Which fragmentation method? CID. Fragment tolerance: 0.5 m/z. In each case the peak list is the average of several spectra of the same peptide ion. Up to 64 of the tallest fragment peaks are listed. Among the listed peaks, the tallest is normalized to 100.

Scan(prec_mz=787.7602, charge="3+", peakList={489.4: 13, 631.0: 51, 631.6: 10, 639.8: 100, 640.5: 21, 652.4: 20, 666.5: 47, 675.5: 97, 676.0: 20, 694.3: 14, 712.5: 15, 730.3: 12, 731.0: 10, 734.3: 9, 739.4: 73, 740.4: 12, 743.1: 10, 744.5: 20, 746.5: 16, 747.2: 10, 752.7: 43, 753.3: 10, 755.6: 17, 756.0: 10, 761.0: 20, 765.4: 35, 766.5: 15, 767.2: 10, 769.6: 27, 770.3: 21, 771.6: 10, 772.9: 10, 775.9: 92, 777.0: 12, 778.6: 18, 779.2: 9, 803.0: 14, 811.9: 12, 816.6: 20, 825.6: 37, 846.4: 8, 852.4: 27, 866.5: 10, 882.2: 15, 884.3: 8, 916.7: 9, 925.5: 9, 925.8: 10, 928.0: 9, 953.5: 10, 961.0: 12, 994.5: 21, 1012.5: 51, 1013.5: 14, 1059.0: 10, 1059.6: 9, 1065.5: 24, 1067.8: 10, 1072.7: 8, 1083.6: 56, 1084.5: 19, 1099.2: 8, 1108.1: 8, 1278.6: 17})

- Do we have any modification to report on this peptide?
  No modification to report.

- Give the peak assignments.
  y5+ at 489.4, y6+ at 652.4, y8+ at 852.4, y9+ at 953.5, y12+ at 1278.6, y12++ at 639.8, y13++ at 675.5, y16++ at 825.6, y17++ at 882.2, y18++ at 925.8, y19++ at 961.0, b7+ at 712.5, b10+ at 1012.5, b11+ at 1083.6, b15++ at 755.6, b16++ at 811.9, b21++ at 1072.7, b22++ at 1108.1, b8-H2O+ at 765.4, b9-H2O+ at 866.5, b10-H2O+ at 994.5, b22-H2O++ at 1099.2, y7+ or y14++ at 739.4, b8-H2O+ M+1 at 766.5, b10+ M+1 at 1013.5, b11+ M+1 at 1084.5

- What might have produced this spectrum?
    LLTIASLATQAPNNTLSYGDVAK (0.99)

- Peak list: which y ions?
  y5, y6, y8, y9, y12, y13, y16, y17, y18 and y19.

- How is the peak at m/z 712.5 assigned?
  The ion observed at m/z 712.5 is b7+. It represents the first 7 residues (LLTIASL), charge 1+.